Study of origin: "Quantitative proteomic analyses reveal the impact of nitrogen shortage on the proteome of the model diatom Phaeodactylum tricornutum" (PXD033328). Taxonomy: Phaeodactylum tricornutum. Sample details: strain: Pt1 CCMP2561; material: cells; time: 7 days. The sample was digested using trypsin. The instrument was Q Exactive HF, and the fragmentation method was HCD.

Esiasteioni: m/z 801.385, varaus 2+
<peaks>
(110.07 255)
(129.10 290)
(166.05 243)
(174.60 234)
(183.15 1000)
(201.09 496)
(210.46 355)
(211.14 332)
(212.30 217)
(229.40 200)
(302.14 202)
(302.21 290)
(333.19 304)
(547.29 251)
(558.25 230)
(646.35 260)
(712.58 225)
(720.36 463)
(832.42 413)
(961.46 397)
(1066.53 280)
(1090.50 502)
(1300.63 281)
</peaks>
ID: AETPLEEGEVVDASR
Probability: 99%
Modified residues: none | Theoretical neutral mass: 1600.7580 Da | Organism: Phaeodactylum tricornutum | Neutral mass: 1600.755 Da
Peak assignments:
ion	m/z
y3	333.19
y5	547.29
y6	646.35
y8	832.42
y9	961.46
y10	1090.50
y12	1300.63
b2	201.09
b3	302.14
int PL-28	183.15
int PL	211.14